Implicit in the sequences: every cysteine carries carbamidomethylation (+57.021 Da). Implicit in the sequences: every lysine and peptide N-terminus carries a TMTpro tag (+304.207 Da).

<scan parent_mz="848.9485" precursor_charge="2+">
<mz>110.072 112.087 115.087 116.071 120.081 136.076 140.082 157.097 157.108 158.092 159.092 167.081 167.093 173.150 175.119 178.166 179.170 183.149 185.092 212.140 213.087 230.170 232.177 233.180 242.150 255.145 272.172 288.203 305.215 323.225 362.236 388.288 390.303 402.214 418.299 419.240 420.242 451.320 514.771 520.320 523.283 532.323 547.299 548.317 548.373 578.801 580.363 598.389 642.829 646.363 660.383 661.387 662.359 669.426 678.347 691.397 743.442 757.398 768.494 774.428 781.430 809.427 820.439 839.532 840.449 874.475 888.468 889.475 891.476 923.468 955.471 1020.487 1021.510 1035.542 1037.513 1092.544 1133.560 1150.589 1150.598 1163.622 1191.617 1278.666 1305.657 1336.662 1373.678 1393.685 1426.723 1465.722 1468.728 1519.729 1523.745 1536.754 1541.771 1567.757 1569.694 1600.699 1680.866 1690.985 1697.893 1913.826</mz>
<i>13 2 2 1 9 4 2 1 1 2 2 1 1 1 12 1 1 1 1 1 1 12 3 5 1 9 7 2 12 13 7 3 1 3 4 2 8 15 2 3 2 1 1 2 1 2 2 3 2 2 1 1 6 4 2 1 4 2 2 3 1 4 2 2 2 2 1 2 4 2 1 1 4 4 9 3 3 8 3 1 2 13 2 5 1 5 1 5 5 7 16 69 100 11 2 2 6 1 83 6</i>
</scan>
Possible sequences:
#1 GWNFNNLQFPR (99%)
Modified residues: only the fixed ones
Explained intensity: 20%
Bond coverage: 10 of 10
From protein: sphinganine-1-phosphate aldolase (LOC103062874, A0A9F2R0T2)
Residues: 265-275
Organism: Python bivittatus
Precursor neutral mass: 1695.882 Da
Order not shown by the fragments: none
Matched peaks:
m/z 112.087: imm. R-NH3
m/z 120.081: imm. F
m/z 157.108: y1-H2O
m/z 158.092: y1-NH3
m/z 159.092: imm. W
m/z 175.119: y1
m/z 255.145: y2-NH3
m/z 272.172: y2
m/z 305.215: cleaved tag
m/z 362.236: b1
m/z 402.214: y3-NH3
m/z 419.240: y3
m/z 520.320: a2
m/z 547.299: y4
m/z 548.317: b2
m/z 660.383: y5
m/z 662.359: b3
m/z 757.398: y6-NH3
m/z 774.428: y6
m/z 781.430: a4
m/z 809.427: b4
m/z 888.468: y7
m/z 923.468: b5
m/z 1020.487: b6-NH3
m/z 1035.542: y8
m/z 1037.513: b6
m/z 1150.598: b7
m/z 1278.666: b8

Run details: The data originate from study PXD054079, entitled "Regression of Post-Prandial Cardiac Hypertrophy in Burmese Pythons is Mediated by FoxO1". The sample under study is from Python bivittatus. The sample: material: heart ventricle tissue; mixed: pooled feeding timepoints (TMT multiplex). Proteins were digested with trypsin. The spectra were recorded on Q Exactive HF-X. These are deconvoluted peaks, so an ion of higher charge, the precursor included, can appear at its 1+ m/z.